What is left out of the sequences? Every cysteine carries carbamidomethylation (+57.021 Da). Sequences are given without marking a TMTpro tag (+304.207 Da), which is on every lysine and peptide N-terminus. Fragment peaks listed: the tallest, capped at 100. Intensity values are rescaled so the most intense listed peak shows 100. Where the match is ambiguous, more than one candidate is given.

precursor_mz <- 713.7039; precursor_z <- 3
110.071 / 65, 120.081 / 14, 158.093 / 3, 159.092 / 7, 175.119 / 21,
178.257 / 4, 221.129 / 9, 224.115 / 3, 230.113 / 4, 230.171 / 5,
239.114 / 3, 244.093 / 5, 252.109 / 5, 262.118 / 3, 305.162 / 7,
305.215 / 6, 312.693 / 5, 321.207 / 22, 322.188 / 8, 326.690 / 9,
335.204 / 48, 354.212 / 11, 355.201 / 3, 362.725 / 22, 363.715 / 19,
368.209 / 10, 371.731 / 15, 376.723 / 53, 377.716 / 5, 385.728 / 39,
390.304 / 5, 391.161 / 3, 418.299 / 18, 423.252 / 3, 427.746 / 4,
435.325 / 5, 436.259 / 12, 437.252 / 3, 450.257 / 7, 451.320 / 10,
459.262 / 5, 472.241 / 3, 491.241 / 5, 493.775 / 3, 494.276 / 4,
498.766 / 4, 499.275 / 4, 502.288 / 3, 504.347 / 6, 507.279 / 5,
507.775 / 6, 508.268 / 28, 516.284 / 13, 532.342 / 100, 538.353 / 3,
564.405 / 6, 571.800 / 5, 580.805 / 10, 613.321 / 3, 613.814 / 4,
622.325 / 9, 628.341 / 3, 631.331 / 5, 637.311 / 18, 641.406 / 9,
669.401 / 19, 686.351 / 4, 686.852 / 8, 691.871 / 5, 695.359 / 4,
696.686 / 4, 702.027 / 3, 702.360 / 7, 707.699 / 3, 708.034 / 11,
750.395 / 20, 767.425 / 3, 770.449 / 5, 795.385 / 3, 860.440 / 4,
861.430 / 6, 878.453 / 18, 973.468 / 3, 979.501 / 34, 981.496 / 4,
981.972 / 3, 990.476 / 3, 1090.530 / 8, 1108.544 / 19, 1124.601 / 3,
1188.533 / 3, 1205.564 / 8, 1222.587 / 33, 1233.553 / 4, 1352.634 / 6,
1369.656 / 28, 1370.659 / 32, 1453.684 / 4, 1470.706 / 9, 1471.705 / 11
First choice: LNHTFNETQIEWFR
Estimated probability: 99%
Modifications: only the fixed ones | Formula: C92[13C]7H144N24[15N]2O27 | Calculated monoisotopic mass: 2138.0870 Da | Precursor error: +1.4 ppm | Share of listed intensity explained: 77% | Backbone bonds with an ion: 13 of 13 | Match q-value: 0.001 | Source protein: Aconitate hydratase, mitochondrial (Aco2, Q99KI0) | Location: 754-767 | Taxon: Mus musculus | Neutral mass: 2138.090 Da | Peptide ends: one end was not made by the enzyme
Fragment annotation: [(110.071, "Imm-H"), (120.081, "Imm-F"), (158.093, "y1-NH3+"), (159.092, "Imm-W"), (175.119, "y1+"), (224.115, "int. NH-CO"), (230.113, "int. TQ"), (239.114, "int. HT"), (244.093, "int. NE"), (252.109, "int. NH"), (262.118, "int. FN"), (305.162, "y2-NH3+"), (305.215, "intact tag"), (322.188, "y2+"), (326.690, "b3-NH3++"), (335.204, "b3++"), (376.723, "b4-H2O++"), (385.728, "b4++"), (390.304, "a1+"), (391.161, "int. FNE"), (418.299, "b1+"), (450.257, "b5-H2O++"), (459.262, "b5++"), (472.241, "int. ETQI"), (491.241, "y3-NH3+"), (504.347, "a2+"), (507.279, "b6-H2O++"), (507.775, "b6-NH3++"), (508.268, "y3+"), (516.284, "b6++"), (532.342, "b2+"), (571.800, "b7-H2O++"), (580.805, "b7++"), (622.325, "b8-H2O++"), (631.331, "b8++"), (637.311, "y4+"), (641.406, "a3+"), (669.401, "b3+"), (686.351, "b9-H2O++"), (686.852, "b9-NH3++"), (695.359, "b9++"), (707.699, "prec-H2O+++"), (708.034, "prec-NH3+++"), (750.395, "y5+"), (770.449, "b4+"), (795.385, "y12-H2O++"), (860.440, "y6-H2O+"), (861.430, "y6-NH3+"), (878.453, "y6+"), (979.501, "y7+"), (1090.530, "y8-H2O+"), (1108.544, "y8+"), (1205.564, "y9-NH3+"), (1222.587, "y9+"), (1352.634, "y10-NH3+"), (1369.656, "y10+"), (1370.659, "y10+ 13C"), (1453.684, "y11-NH3+"), (1470.706, "y11+"), (1471.705, "y11+ 13C")]

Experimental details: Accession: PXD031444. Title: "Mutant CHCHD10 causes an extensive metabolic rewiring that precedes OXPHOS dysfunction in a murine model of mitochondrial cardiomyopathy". This one is from Mus musculus. Experimental condition: material: heart. Protease used: trypsin. Data were collected with HCD fragmentation on Orbitrap Fusion Lumos.